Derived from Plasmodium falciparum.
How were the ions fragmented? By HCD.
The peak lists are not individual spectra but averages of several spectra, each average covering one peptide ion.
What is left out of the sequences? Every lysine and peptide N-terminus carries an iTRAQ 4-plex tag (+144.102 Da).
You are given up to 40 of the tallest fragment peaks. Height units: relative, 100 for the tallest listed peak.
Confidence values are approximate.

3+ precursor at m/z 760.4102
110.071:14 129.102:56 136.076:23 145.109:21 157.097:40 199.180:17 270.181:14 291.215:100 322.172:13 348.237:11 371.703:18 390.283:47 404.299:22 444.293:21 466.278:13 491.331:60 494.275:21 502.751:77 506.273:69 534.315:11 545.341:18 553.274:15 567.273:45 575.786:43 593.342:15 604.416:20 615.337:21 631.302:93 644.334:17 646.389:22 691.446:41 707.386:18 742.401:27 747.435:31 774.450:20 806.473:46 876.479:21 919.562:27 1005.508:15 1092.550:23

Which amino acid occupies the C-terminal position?
Lysine [K].

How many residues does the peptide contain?
Its length is 17 residues.

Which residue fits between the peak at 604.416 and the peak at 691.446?
The gap comes to 87.030. The residue that fits is serine (S), residue mass 87.032.

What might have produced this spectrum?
{"FVDHVFDEQVIDSLTVK": "99%"}

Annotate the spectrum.
110.07 -> immonium H, 145.11 -> whole tag, 291.22 -> y1, 322.17 -> b4²⁺, 371.70 -> b5²⁺, 390.28 -> y2, 491.33 -> y3, 502.75 -> b7²⁺, 506.27 -> b3, 567.27 -> b8²⁺, 604.42 -> y4, 631.30 -> b9²⁺, 691.45 -> y5, 742.40 -> b5, 806.47 -> y6, 919.56 -> y7

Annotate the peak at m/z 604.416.
The ion observed at m/z 604.416 is y4. It represents the last 4 residues (LTVK), charge 1+.

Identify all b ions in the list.
b3, b4, b5, b7, b8 and b9.

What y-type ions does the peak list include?
y1, y2, y3, y4, y5, y6 and y7.